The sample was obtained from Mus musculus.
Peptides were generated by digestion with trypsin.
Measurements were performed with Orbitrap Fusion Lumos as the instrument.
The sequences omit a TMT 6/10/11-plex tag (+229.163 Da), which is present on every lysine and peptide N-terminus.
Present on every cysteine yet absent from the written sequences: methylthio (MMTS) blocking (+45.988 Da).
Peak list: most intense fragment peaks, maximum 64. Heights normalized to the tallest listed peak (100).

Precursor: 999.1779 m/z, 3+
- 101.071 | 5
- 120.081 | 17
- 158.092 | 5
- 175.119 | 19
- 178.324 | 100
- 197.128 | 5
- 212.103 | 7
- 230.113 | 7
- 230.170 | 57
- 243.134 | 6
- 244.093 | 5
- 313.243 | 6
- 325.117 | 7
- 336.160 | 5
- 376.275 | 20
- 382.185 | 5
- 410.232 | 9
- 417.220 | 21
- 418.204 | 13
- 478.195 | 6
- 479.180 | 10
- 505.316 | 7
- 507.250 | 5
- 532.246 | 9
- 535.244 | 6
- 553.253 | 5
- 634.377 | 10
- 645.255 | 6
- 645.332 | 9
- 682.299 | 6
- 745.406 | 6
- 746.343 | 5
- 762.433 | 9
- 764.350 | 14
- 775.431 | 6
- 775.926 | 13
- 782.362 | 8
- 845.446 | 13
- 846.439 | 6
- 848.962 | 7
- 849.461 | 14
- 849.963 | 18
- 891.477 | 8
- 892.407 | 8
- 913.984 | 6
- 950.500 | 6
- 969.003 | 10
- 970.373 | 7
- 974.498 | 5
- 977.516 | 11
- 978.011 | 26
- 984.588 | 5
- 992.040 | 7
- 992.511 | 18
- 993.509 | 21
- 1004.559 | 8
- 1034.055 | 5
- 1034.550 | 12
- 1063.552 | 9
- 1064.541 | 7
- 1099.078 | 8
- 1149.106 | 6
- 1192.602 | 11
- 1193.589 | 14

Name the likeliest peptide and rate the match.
{"FDQT[Phospho]QIQEFKEAFTVIDQNR": "99%"}

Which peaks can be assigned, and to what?
imm(Q) at 101.071, imm(F) at 120.081, y1-NH3 at 158.092, y1 at 175.119, intact tag at 230.170, y3 at 417.220, y4 at 532.246, int. EFK at 634.377, y5 at 645.332, int. QEFK at 762.433, y11++ at 775.431, y7 at 845.446, y12++ at 848.962, y12++ M+1 at 849.461, y12++ M+2 at 849.963, y14-NH3++ at 969.003, y8-H2O at 974.498, y14++ at 977.516, y8 at 992.511, y8 M+1 at 993.509, y15++ at 1034.055, y15++ M+1 at 1034.550, y9 at 1063.552, y10 at 1192.602

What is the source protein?
Myosin regulatory light chain 11 (Myl11, P97457), residues 22 to 41; it is shared, with other genes numbering 1.

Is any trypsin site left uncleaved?
The peptide has 1, after K10.